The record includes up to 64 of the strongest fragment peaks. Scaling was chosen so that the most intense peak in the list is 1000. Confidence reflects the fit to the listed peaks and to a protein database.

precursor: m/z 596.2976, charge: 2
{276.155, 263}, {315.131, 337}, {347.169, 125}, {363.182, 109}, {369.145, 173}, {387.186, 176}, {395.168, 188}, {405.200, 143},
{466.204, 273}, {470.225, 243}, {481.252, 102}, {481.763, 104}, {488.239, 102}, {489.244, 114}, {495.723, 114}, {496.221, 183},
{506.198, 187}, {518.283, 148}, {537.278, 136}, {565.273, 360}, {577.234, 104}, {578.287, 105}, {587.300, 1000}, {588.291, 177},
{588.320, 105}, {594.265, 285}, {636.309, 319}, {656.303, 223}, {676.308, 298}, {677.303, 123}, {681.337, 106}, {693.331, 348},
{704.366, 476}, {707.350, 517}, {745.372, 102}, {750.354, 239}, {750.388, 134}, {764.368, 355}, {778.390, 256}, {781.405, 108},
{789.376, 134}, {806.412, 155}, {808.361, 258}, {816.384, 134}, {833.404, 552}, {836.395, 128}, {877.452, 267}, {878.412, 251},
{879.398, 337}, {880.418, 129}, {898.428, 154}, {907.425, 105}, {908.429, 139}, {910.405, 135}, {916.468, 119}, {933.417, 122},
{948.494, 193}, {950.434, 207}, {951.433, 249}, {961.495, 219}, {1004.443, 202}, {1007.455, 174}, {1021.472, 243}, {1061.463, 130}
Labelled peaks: [(276.155, "y2"), (405.200, "y3"), (518.283, "y4"), (704.366, "y5"), (833.404, "y6"), (961.495, "y7"), (481.252, "y7++"), (488.239, "b4"), (387.186, "y3-H2O"), (816.384, "y6-NH3"), (470.225, "b4-H2O"), (656.303, "b5-H2O"), (898.428, "b7-H2O"), (587.300, "precursor-H2O++")]
Best candidate: ETKEWIEEK
Certainty: 99%
Elemental formula: C53H82N12O19
Precursor error: -1.1 ppm
Bonds covered: 6 of 8
Protein match: Spectrin alpha chain, non-erythrocytic 1 (SPTAN1, Q13813)
Residues: 1244-1252
Organism: Homo sapiens
Precursor neutral mass: 1190.581 Da
Stretches of unproven order: E1-T2, E8-K9

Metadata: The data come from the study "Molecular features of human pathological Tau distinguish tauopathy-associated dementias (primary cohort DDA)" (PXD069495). The biological material was derived from Homo sapiens. Pathological Tau was isolated from post-mortem brains of people with different tauopathies (Alzheimer disease, familial AD, chronic traumatic encephalopathy, corticobasal degeneration, Pick's disease, progressive supranuclear palsy, dementia with Lewy bodies) and healthy controls to map disease-specific post-translational modifications. This subset holds data-dependent acquisition runs of sarkosyl-insoluble Tau fractions from Alzheimer disease and chronic traumatic encephalopathy cases. Experimental condition: material: cerebral cortex; clinical group: Alzheimer disease; extract: sarkosyl-insoluble fraction. Digested with trypsin. The mass spectrometer was timsTOF Pro.